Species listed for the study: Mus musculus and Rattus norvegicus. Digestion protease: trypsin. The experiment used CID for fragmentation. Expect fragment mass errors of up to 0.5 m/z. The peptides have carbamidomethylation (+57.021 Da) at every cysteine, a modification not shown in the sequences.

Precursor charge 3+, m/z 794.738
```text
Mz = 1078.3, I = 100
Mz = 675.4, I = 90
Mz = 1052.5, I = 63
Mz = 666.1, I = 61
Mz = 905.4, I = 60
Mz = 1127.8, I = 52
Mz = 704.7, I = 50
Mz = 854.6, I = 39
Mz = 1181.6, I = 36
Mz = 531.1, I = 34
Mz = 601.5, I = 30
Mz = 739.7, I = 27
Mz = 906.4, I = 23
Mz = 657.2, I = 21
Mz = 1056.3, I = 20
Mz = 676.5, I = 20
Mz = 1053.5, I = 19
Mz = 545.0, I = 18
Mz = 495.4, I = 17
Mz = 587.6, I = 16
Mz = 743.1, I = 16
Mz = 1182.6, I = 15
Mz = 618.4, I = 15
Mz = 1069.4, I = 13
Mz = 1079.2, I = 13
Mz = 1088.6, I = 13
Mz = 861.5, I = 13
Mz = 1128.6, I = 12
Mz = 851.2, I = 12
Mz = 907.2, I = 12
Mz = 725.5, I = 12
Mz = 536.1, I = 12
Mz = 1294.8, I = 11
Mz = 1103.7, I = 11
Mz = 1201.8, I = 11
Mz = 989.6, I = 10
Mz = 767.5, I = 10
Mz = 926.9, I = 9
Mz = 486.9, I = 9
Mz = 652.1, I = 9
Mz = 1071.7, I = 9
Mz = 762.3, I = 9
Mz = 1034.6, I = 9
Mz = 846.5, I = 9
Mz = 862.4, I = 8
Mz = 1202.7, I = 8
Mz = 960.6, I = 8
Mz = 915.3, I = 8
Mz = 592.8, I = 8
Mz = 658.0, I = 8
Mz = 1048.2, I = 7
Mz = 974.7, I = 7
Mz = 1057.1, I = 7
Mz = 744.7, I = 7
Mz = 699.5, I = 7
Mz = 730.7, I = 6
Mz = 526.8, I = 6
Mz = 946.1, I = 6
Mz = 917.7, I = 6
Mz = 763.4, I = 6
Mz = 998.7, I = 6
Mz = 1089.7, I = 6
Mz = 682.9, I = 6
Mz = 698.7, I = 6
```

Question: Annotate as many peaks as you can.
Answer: 618.4 y6 | 675.4 y7 | 905.4 y9 | 1052.5 y10 | 526.8 y10++ | 1181.6 y11 | 1294.8 y12 | 652.1 y17+++ | 1034.6 y18++ | 1078.3 y19++ | 1127.8 y20++ | 495.4 b8++ | 1088.6 b9 | 545.0 b9++ | 1201.8 b10 | 601.5 b10++ | 666.1 b11++ | 739.7 b12++ | 854.6 b14++ | 998.7 b18++ | 1048.2 b19++ | 1071.7 b9-NH3 | 917.7 b16-H2O++ | 946.1 b17-H2O++ | 989.6 b18-H2O++ or b8 | 676.5 y7 isotope | 906.4 y9 isotope | 1053.5 y10 isotope | 1089.7 b9 isotope | 1182.6 y11 isotope | 1202.7 b10 isotope

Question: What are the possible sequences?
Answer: {"KVSNQRFEVIEFDDGSGSVLR": "99%"}